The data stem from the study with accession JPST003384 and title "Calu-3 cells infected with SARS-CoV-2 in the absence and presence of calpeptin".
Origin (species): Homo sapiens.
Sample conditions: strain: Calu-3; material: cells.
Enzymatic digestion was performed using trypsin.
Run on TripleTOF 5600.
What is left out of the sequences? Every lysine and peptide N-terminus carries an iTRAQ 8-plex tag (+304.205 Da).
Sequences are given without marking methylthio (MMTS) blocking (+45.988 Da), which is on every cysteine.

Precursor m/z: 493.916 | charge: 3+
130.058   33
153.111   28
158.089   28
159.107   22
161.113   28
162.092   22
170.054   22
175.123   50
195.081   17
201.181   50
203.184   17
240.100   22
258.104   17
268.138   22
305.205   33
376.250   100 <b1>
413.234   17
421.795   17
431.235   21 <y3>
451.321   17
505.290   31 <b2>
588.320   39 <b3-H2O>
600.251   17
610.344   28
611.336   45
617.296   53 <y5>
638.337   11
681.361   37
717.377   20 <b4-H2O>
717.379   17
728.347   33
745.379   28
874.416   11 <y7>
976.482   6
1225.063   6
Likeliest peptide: AETEQGEQQR
Assignment confidence: 0.99
Modified residues: only the fixed ones
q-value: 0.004
From protein: Plectin (PLEC, Q15149)
Residues the ladder does not order: E4-Q5, G6-E7, Q8-R10